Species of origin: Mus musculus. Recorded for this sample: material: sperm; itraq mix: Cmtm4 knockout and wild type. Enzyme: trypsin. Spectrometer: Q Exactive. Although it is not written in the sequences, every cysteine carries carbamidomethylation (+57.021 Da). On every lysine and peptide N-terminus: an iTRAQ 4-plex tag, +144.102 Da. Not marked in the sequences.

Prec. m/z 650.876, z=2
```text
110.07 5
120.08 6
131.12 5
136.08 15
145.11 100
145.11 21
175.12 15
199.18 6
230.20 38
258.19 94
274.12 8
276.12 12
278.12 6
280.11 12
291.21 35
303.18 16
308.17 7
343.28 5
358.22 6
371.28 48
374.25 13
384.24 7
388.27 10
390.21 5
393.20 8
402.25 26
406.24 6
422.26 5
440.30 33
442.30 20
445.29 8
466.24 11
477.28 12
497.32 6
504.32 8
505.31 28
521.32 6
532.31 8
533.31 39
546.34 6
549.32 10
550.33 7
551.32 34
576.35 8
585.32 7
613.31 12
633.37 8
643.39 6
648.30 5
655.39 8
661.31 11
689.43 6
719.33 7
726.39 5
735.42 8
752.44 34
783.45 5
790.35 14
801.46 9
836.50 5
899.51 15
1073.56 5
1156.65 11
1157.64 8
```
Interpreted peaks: 175.12 y1 +R; 655.39 y6; 752.44 y7 +P; 303.18 b2 +GT; 402.25 b3 +V; 549.32 b4 +F; 899.51 b8; 735.42 y7-17; 384.24 b3-18; 374.25 a3; 521.32 a4; 120.08 immonium F; 145.11 tag ion
Putative peptide: GTVFPPGVNLR (high)
Monoisotopic mass: 1299.7421 Da; Cleavages seen: 6 of 10; Source protein: GLIPR1-like protein 2 (Glipr1l2, Q9CQ35); Location: 63-73; Organism: Mus musculus; Neutral mass: 1299.737 Da; Stretches of unproven order: G1-T2, P6-V8, N9-L10